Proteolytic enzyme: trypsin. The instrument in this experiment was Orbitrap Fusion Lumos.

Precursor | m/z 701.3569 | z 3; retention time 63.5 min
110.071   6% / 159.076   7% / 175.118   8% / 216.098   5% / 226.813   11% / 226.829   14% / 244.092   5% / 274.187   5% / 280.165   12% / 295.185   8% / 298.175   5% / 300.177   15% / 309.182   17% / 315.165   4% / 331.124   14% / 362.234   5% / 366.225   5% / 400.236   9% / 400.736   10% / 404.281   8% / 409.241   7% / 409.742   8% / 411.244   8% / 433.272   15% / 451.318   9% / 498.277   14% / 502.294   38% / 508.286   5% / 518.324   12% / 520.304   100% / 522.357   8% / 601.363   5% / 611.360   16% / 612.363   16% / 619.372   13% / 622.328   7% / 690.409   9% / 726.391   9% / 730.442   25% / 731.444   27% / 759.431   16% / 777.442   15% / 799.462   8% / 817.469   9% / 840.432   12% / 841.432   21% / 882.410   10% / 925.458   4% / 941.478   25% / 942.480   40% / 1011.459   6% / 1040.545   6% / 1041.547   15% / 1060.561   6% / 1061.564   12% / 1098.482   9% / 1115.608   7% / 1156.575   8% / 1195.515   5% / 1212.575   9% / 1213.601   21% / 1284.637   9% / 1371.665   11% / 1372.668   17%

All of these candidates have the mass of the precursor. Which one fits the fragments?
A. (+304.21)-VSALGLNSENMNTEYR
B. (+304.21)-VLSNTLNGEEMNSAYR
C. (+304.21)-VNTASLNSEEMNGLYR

C, peptide (+304.21)-VNTASLNSEEMNGLYR.

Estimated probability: 99%
Peak annotations: 175.118 y1; 404.281 b1; 508.286 y4; 518.324 b2; 601.363 b3-H2O; 619.372 b3; 622.328 y5; 690.409 b4; 759.431 b5-H2O; 777.442 b5; 882.410 y7; 1011.459 y8; 1098.482 y9